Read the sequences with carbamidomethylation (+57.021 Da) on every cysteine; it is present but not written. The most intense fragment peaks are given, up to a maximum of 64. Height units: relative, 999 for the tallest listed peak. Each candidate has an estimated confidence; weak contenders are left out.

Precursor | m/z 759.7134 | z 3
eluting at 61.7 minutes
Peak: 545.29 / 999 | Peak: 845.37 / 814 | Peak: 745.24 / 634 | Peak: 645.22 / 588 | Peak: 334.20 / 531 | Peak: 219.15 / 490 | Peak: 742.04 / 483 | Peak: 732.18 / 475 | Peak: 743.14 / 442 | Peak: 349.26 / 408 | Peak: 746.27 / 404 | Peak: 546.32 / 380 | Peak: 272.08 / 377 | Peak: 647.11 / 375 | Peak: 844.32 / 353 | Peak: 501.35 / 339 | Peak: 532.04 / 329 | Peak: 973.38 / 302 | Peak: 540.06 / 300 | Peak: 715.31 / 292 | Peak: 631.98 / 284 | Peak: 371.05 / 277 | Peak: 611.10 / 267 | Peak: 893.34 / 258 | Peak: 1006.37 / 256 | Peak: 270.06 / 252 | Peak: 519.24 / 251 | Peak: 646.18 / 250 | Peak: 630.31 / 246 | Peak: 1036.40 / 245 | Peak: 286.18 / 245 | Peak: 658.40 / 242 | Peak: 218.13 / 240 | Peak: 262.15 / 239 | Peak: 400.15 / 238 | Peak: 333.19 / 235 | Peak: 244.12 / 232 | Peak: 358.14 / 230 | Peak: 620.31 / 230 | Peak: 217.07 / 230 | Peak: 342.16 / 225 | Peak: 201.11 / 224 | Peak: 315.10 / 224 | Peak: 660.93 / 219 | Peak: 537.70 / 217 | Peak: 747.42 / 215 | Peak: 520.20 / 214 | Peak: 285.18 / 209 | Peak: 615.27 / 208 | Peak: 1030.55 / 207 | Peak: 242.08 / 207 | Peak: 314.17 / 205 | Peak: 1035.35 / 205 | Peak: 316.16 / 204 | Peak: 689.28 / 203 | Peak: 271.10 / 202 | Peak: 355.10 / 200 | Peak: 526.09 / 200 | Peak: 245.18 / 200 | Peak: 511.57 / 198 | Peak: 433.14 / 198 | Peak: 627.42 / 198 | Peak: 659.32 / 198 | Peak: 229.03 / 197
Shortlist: {"M(ox)ADPTIVEEVM(ox)NAVSIPVMAK": 0.99}
Modified residues: oxidation on M1 and oxidation on M11
Calculated mass: 2276.1102 Da
Precursor mass error: +3.6 ppm
Cleavages seen: 10 of 20
Protein: Pyridoxal 5'-phosphate synthase subunit PdxS (pdxS, P37527)
Position in protein: 61-81
Residues the ladder does not order: M1-A2, P4-T5, V7-A13, P17-V18, A20-K21
Matched peaks:
y2-NH3 or b2-H2O	201.11
y2	218.13
b2	219.15
b3	334.20
y3	349.26
b5	532.04
y5	545.29
y5 iso1	546.32
b6	645.22
b6 iso1	646.18
y6	658.40
y7	745.24
y8	844.32

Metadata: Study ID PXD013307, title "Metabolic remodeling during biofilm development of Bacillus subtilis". The sample derives from Bacillus subtilis subsp. subtilis NCIB 3610 = ATCC 6051 = DSM 10. Recorded for this sample: strain: NCIB 3610; material: pellicle biofilm cells; time: 32 h. Digestion: trypsin. The experiment used HCD for fragmentation. Low-resolution MS/MS; allow 0.5 m/z on fragment masses.